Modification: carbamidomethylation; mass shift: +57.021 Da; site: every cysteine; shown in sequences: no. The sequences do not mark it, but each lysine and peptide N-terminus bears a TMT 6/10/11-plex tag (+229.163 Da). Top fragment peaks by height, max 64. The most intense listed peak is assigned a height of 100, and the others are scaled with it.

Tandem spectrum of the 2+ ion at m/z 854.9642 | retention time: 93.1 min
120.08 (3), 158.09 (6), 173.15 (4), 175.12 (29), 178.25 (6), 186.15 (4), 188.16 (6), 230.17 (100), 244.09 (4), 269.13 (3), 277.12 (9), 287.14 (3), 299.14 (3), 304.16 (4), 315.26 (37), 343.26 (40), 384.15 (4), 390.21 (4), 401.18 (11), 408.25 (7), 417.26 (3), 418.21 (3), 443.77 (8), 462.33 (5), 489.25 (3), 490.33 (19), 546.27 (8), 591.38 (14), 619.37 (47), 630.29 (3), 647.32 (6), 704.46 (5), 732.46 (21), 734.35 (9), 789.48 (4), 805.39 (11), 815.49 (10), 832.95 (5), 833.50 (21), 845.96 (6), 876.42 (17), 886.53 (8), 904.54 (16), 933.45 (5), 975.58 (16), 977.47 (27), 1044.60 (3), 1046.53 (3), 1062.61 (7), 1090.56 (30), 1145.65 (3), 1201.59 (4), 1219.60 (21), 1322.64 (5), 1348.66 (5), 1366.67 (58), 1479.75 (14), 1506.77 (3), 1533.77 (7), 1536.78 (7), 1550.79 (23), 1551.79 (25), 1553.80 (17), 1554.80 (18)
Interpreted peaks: 175.12: y1 +R, 304.16: y2 +E, 418.21: y3 +N, 489.25: y4 +A, 546.27: y5 +G, 647.32: y6 +T, 734.35: y7 +S, 805.39: y8 +A, 876.42: y9 +A, 977.47: y10 +T, 1090.56: y11 +L, 1219.60: y12 +E, 1366.67: y13 +F, 343.26: b1 +I, 490.33: b2 +F, 619.37: b3 +E, 732.46: b4 +L, 833.50: b5 +T, 904.54: b6 +A, 975.58: b7 +A, 1062.61: b8 +S, 158.09: y1-17, 287.14: y2-17, 401.18: y3-17, 630.29: y6-17, 1201.59: y12-18, 1348.66: y13-18, 815.49: b5-18, 886.53: b6-18, 1044.60: b8-18, 1145.65: b9-18, 315.26: a1, 462.33: a2, 591.38: a3, 704.46: a4, 845.96: precursor-18(2+), 244.09: internal NE, 277.12: internal FE, 390.21: internal FEL, 120.08: imm(F), 230.17: cleaved tag
Hits:
- IFELTAASTGANER	0.99
Modified residues: only the fixed ones | Error: +8.4 ppm | Matched intensity: 78%

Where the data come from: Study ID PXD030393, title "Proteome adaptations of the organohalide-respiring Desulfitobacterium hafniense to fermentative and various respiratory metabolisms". Sample species: Desulfitobacterium hafniense DCB-2. Recorded for this sample: strain: DCB-2; material: cells; extract: OFF-Gel peptide fraction; fraction: 02. Digest: trypsin. Tandem mass spectra were obtained on Orbitrap Fusion Lumos by means of HCD fragmentation.